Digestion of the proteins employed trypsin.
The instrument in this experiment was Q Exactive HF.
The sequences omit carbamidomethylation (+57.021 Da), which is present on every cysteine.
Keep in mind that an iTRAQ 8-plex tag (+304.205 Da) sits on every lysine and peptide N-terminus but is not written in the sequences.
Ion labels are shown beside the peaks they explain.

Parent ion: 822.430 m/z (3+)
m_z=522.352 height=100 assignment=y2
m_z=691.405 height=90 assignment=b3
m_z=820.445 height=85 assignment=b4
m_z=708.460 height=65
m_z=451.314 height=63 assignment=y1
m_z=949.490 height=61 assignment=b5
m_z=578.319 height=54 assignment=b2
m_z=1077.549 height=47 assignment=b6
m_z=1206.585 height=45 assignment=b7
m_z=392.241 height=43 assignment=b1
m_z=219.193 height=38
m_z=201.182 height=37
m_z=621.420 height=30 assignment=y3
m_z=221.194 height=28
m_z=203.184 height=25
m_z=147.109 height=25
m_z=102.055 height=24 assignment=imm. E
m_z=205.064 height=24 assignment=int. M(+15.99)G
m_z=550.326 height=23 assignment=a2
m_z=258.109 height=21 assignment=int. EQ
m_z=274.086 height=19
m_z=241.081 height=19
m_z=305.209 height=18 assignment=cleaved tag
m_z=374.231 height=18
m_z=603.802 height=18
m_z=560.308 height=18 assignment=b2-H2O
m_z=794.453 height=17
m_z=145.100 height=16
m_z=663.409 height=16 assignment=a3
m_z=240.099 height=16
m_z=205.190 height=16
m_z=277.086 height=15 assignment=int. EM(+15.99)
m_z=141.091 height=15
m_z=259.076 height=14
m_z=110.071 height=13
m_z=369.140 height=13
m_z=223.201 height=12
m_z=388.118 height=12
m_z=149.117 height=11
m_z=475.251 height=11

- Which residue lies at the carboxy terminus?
  K, that is, lysine.

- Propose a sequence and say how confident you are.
  SWIEEQEM(+15.99)GSFLSVAK
Estimated probability: 99%

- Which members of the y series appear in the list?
  y1, y2 and y3.

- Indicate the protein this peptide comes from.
  Cytosol aminopeptidase (LAP3, A0A452DVV1), residues 238 to 253.

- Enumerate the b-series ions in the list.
  b1, b2, b3, b4, b5, b6 and b7.

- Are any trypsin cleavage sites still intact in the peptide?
  None present.